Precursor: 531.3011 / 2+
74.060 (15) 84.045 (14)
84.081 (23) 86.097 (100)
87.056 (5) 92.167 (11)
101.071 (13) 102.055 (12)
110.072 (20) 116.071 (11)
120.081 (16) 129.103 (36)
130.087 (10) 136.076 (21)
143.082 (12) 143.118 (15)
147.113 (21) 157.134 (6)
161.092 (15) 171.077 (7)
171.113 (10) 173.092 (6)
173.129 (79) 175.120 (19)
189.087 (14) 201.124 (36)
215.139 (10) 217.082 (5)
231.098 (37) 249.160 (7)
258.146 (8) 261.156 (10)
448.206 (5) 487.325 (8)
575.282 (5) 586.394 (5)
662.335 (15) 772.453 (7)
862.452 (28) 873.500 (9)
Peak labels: y1 +K = 147.113 | y2 +N = 261.156 | y4 +LL = 487.325 | y5 +V = 586.394 | y7 +DA = 772.453 | y8 +T = 873.500 | b2 +ST = 189.087 | y1-H2O = 129.103 | y1-NH3 = 130.087 | b2-H2O = 171.077 | a2 = 161.092 | Imm-T = 74.060 | Imm-K-NH3 = 84.081 | Imm-L/I = 86.097 | Imm-N = 87.056
Candidate sequences:
- STTDAVLLNK, probability 0.99
PTMs: none; Molecular formula: C45H80N12O17; Calculated mass: 1060.5764 Da; Precursor error: +10.5 ppm; Intensity explained: 41%; Cleavages seen: 6 of 9; Neutral mass: 1060.588 Da; Cleavage: one end was not made by the enzyme; Stretches of unproven order: S1-T2, D4-A5

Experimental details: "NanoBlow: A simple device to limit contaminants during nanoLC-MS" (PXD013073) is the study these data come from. The sample was prepared from Mus musculus. Recorded for this sample: material: brain tryptic digest; dose: 100 ng peptide injected. The protease here was trypsin. Precursors were fragmented using HCD; instrument: Q Exactive.